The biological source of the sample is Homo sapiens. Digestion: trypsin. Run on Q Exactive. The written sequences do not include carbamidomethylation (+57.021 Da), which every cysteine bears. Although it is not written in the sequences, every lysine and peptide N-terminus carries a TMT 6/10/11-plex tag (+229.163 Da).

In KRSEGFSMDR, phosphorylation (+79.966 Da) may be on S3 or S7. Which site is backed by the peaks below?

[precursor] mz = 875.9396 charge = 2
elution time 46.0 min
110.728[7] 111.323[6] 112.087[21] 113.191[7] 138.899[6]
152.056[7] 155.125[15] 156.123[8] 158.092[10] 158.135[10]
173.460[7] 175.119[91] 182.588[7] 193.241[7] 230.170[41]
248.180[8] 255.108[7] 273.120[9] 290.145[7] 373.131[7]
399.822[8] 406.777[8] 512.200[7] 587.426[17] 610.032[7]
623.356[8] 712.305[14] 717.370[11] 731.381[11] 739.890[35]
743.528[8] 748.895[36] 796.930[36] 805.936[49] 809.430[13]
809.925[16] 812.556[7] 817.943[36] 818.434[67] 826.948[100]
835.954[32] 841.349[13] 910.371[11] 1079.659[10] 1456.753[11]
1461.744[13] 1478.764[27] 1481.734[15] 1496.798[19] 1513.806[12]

The peptide is KRS(+79.97)EGFSMDR, with the modification on S3. y6 at 712.305 and y7 at 841.349 will fit S3 but will not fit S7.

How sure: 0.99
What each peak is: immonium R-17 (112.087); y1-17 (158.092); y1 (175.119); cleaved tag (230.170); y2-17 (273.120); y2 (290.145); b1 (587.426); y6 (712.305); b9-98^2+ (739.890); b2 (743.528); b3-98 (812.556); precursor-98^2+ (826.948); y7 (841.349); y8-98 (910.371)